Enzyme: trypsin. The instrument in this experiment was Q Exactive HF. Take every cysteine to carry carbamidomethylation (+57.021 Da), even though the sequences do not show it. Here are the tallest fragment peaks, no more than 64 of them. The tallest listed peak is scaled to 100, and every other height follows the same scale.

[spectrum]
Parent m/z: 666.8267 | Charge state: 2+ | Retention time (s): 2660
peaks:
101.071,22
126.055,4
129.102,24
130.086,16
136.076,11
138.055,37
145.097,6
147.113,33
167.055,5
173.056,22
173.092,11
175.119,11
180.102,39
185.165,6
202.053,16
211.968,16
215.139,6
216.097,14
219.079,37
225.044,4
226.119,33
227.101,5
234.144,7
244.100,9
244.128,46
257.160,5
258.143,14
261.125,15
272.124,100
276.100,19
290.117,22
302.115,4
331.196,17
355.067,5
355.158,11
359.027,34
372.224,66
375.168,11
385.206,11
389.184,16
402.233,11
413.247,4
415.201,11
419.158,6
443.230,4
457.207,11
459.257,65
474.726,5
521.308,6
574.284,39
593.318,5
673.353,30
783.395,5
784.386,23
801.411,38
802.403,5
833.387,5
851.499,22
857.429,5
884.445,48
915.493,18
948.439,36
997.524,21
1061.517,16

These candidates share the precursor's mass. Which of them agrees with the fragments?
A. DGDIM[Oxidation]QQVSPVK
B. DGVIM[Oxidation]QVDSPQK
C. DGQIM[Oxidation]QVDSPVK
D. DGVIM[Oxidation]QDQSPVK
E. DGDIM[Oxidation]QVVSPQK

B, peptide DGVIM[Oxidation]QVDSPQK.

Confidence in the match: 99%
Matched peaks: 101.071 -> imm. Q, 129.102 -> y1-H2O, 130.086 -> y1-NH3, 147.113 -> y1, 173.056 -> b2, 226.119 -> internal PQ, 244.128 -> a3, 257.160 -> y2-H2O, 258.143 -> y2-NH3, 261.125 -> internal IM[Oxidation], 272.124 -> b3, 276.100 -> internal M[Oxidation]Q, 372.224 -> y3, 375.168 -> internal M[Oxidation]QV, 385.206 -> b4, 389.184 -> internal IM[Oxidation]Q, 459.257 -> y4, 474.726 -> y8++, 574.284 -> y5, 673.353 -> y6, 783.395 -> y7-H2O, 784.386 -> y7-NH3, 801.411 -> y7, 802.403 -> y7 iso1, 884.445 -> y8-CH4SO, 948.439 -> y8, 997.524 -> y9-CH4SO